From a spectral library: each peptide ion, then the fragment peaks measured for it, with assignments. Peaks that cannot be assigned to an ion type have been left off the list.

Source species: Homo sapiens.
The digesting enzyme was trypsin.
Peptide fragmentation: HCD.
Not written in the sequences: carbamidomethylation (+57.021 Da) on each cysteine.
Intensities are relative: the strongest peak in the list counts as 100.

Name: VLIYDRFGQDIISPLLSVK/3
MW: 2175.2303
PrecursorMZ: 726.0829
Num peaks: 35
120.081 15 imm F
129.102 19 y1-H2O
136.076 8 imm Y
147.113 16 y1
185.165 100 a2
199.180 12 LI-CO internal
201.123 8 IS internal
211.144 10 PL internal
213.160 71 b2
227.175 5 LI internal
246.181 8 y2
298.176 8 ISP internal
324.228 5 PLL internal
326.243 6 b3
328.721 6 y6^2+
333.213 22 y3
411.260 10 IISP internal
446.297 12 y4
548.281 2 IYDR internal
559.383 2 y5
604.304 4 b10^2+
656.433 32 y6
743.466 38 y7
786.958 9 y14^2+
844.472 16 y15^2+
856.550 29 y8
926.003 71 y16^2+
969.635 9 y9
982.545 86 y17^2+
1039.087 18 y18^2+
1084.662 5 y10
1092.586 2 b9
1207.610 28 b10
1320.694 8 b11
1416.804 2 y13
Chance of being right: 99%